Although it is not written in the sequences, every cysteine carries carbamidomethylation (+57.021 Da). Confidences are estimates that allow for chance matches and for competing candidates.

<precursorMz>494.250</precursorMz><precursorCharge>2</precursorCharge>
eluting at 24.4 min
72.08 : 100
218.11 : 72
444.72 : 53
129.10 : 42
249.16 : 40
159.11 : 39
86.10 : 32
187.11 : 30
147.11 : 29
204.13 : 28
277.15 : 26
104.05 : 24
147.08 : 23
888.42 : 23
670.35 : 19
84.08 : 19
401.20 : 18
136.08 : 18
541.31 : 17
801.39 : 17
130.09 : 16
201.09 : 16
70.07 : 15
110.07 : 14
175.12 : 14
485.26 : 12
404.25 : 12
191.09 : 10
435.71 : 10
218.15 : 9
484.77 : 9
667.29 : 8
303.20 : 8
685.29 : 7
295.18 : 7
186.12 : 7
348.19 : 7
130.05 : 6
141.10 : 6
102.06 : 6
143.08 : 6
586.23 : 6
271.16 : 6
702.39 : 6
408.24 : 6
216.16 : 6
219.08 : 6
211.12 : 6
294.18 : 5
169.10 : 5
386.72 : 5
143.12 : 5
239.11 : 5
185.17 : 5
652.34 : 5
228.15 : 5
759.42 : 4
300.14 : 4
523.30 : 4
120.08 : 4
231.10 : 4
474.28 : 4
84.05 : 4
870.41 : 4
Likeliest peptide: VSMEHTVGK, 0.99
Modified residues: none | Formula: C41H70N12O14S | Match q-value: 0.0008 | Protein's organism: Ectocarpus siliculosus | Peptide ends: one end was not made by the enzyme | Stretches of unproven order: none
Fragment ions:
72.08  V immonium
444.72  y8++
129.10  y1-H2O
159.11  a2
187.11  b2
147.11  y1
204.13  y2
104.05  M immonium
888.42  y8
670.35  y6
84.08  K-NH3 immonium
401.20  y7++
541.31  y5
801.39  y7
130.09  y1-NH3
110.07  H immonium
404.25  y4
191.09  internal-SM-CO
435.71  y8-H2O++
667.29  b6-H2O
303.20  y3
186.12  y2-H2O
102.06  E immonium
271.16  y5++
219.08  internal-SM
211.12  internal-HT-CO
169.10  b2-H2O
239.11  internal-HT
652.34  y6-H2O
300.14  b3-H2O
523.30  y5-H2O
84.05  E-H2O immonium
870.41  y8-H2O

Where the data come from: The sample analysed here came from Ectocarpus siliculosus. Proteolytic enzyme: trypsin. Data were collected with HCD fragmentation on Q Exactive HF-X.